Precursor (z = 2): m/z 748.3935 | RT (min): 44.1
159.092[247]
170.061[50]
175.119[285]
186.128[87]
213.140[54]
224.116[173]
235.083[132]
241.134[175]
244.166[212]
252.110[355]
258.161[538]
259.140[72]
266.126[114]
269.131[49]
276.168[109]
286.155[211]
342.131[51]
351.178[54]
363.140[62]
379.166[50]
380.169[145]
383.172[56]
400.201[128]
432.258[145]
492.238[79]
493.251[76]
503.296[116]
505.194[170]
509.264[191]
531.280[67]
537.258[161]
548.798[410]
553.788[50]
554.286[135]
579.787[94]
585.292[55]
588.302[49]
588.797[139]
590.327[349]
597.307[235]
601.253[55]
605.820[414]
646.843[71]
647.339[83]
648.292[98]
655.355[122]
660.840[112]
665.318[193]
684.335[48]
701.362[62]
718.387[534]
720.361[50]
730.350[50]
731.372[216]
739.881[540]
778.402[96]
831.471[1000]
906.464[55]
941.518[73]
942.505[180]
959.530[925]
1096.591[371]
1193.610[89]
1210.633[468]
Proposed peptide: WVNHQLQSAGVTR (confidence 99%)
Source protein: Homeostasis protein (IHoP, A0A1Q0AL85)
Species: Bombyx mori
Precursor neutral mass: 1494.772 Da
Matched peaks:
831.471 y8
959.530 y9
739.881 precursor-NH3 2+
258.161 a2
718.387 y7
1210.633 y11
605.820 y11 2+
548.798 y10 2+
1096.591 y10
252.110 internal NH
590.327 y6
175.119 y1
159.092 immonium W
597.307 y11-NH3 2+
286.155 b2
665.318 b5
509.264 a4
942.505 y9-NH3
224.116 internal NH-CO
537.258 b4
380.169 internal NHQ
432.258 y4
400.201 b3
655.355 y12 2+
503.296 y5
266.126 internal HQ
276.168 y2
648.292 b5-NH3
778.402 b6
1193.610 y11-NH3
647.339 y12-NH3 2+ M+1
493.251 internal NHQL
941.518 y9-H2O
259.140 y2-NH3
646.843 y12-NH3 2+
701.362 y7-NH3
383.172 b3-NH3
906.464 b7
351.178 internal VNH

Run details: The origin of the sample is Bombyx mori. The sample: material: whole animal; time: pupa, day 3 post-pupation; stage: pupa. Digestion: trypsin. The fragmentation method was HCD, and the measurements were made on Orbitrap Exploris 480.